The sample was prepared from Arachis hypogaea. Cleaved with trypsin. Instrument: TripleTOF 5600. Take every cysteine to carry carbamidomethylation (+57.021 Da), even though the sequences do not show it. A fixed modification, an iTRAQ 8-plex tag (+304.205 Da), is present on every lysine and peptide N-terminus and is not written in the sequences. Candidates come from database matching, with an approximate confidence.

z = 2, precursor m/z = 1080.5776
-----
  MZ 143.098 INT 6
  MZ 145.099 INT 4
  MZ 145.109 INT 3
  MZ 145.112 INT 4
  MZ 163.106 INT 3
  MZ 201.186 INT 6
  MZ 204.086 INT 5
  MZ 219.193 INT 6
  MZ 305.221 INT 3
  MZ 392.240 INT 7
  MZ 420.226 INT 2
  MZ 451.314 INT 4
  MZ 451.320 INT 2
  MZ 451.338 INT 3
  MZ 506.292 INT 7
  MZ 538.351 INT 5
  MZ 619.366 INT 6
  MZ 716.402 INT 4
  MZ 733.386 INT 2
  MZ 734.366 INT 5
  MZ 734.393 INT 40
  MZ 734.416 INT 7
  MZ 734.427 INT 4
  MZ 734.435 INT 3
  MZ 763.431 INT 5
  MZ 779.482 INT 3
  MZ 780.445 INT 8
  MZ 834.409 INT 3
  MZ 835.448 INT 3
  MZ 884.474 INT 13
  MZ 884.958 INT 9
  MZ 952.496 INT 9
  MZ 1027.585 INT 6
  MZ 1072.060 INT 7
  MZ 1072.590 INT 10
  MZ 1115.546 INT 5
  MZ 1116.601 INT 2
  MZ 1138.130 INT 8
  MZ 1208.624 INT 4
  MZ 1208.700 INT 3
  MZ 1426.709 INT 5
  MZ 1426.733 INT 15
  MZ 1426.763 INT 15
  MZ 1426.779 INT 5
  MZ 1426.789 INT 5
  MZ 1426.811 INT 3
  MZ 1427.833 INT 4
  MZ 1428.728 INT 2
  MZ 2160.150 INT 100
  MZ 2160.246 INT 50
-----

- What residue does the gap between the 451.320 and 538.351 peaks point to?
  Peak-to-peak difference 87.031; matches serine (S), residue mass 87.032.

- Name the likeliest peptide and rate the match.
  SNLDPTIYGDQNSK
Confidence in the match: 99%
Other possibilities: none

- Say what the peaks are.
  b1 (392.240), y1 (451.320), b2 (506.292), y2 (538.351), b3 (619.366), b4-H2O (716.402), b4 (734.393), y4-NH3 (763.431), y4 (780.445), y13++ (884.958), y6 (952.496), b7-H2O (1027.585), prec-NH3++ (1072.060), y7 (1115.546), b8 (1208.624), y10 (1426.763)

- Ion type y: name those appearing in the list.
  y1, y2, y4, y6, y7, y10 and y13.